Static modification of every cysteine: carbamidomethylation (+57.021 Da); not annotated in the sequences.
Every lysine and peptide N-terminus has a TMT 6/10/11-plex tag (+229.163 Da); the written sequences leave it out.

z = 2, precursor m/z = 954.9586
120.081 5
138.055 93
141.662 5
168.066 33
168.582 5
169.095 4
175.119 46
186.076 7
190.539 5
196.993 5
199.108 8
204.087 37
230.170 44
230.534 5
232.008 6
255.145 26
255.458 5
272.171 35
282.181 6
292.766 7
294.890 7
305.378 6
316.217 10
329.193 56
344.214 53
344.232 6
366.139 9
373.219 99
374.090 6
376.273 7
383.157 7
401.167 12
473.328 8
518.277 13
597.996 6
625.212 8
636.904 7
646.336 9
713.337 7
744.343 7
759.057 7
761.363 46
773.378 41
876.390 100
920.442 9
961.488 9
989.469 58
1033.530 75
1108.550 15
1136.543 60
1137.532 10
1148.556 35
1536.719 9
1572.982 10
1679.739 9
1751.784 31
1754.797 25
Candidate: NSSQDDLFPTSDTPR
Estimated probability: 99%
Theoretical neutral mass: 1907.9064 Da
Precursor error: -2.0 ppm
Backbone bonds with an ion: 10 of 14
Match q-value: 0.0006
Explained peaks:
120.081 5 imm(F)
138.055 93 ?
141.662 5 ?
168.066 33 ?
168.582 5 ?
169.095 4 ?
175.119 46 y1
186.076 7 ?
190.539 5 ?
196.993 5 ?
199.108 8 internal PT
204.087 37 ?
230.170 44 cleaved tag
230.534 5 ?
232.008 6 ?
255.145 26 y2-NH3
255.458 5 ?
272.171 35 y2
282.181 6 ?
292.766 7 ?
294.890 7 ?
305.378 6 ?
316.217 10 a1
329.193 56 ?
344.214 53 b1
344.232 6 ?
366.139 9 ?
373.219 99 y3
374.090 6 ?
376.273 7 ?
383.157 7 ?
401.167 12 internal PTSD
473.328 8 ?
518.277 13 b3
597.996 6 ?
625.212 8 ?
636.904 7 ?
646.336 9 b4
713.337 7 ?
744.343 7 ?
759.057 7 ?
761.363 46 b5
773.378 41 y7
876.390 100 b6
920.442 9 y8
961.488 9 ?
989.469 58 b7
1033.530 75 y9
1108.550 15 a8
1136.543 60 b8
1137.532 10 ?
1148.556 35 y10
1536.719 9 ?
1572.982 10 ?
1679.739 9 ?
1751.784 31 ?
1754.797 25 ?

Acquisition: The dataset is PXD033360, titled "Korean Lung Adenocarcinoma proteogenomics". The sample was prepared from Homo sapiens. The sample: material: lung tissue; clinical group: never-smoker lung adenocarcinoma without EGFR or ALK alteration; extract: tryptic peptides, high-pH reversed-phase fraction, global proteome; fraction: 14. The peptides come from proteins digested with trypsin. Recorded with HCD fragmentation (instrument: Q Exactive).